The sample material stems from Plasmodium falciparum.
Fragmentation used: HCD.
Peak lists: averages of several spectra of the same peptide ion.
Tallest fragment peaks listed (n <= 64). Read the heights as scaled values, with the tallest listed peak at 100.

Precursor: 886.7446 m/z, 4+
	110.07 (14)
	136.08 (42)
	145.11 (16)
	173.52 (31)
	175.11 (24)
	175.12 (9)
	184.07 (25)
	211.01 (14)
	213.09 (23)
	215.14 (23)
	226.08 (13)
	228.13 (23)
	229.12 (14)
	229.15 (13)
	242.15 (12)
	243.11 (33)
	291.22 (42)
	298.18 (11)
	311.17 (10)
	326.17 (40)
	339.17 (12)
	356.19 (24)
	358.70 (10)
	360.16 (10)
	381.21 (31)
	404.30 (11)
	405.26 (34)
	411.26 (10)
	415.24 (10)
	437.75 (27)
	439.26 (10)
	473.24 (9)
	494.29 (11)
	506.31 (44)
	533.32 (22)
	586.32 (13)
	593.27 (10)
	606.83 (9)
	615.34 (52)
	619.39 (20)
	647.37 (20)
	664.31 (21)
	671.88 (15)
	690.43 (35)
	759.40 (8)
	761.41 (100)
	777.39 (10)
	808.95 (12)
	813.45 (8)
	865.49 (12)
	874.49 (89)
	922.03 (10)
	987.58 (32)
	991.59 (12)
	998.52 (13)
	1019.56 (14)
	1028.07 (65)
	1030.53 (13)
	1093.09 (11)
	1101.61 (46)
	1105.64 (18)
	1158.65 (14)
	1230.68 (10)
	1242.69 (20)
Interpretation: [iTRAQ4plex]-FIQNNILNQIFPDLIFNLHNTSIAITNK[iTRAQ4plex] (confident, 99%)
PTMs: an iTRAQ 4-plex tag on the N-terminus and an iTRAQ 4-plex tag on K28
Elemental formula: C158[13C]6H259N41[15N]2O44
Backbone bonds with an ion: 18 of 27
Residues whose order the peaks leave open: F1-I2, Q9-F11, P12-D13, F16-L18, T21-I23, T26-N27
Assigned peaks:
- Imm-H, 110.07
- cleaved tag, 145.11
- internal-PD, 213.09
- internal-IT, 215.14
- internal-NI, 228.13
- internal-DL, 229.12
- internal-IQ, 242.15
- internal-QN, 243.11
- y(1), 291.22
- internal-PDL, 326.17
- internal-IQN, 356.19
- internal-FPD, 360.16
- b(2), 405.26
- internal-PDLI, 439.26
- internal-IFPD, 473.24
- y(3), 506.31
- b(3), 533.32
- internal-PDLIF, 586.32
- y(4), 619.39
- b(4), 647.37
- y(5), 690.43
- b(5), 761.41
- y(13) 2+, 808.95
- y(14) 2+, 865.49
- b(6), 874.49
- y(15) 2+, 922.03
- b(7), 987.58
- y(8), 991.59
- y(17)-NH3 2+, 1019.56
- y(17) 2+, 1028.07
- y(18)-NH3 2+, 1093.09
- b(8), 1101.61
- y(9), 1105.64
- y(10), 1242.69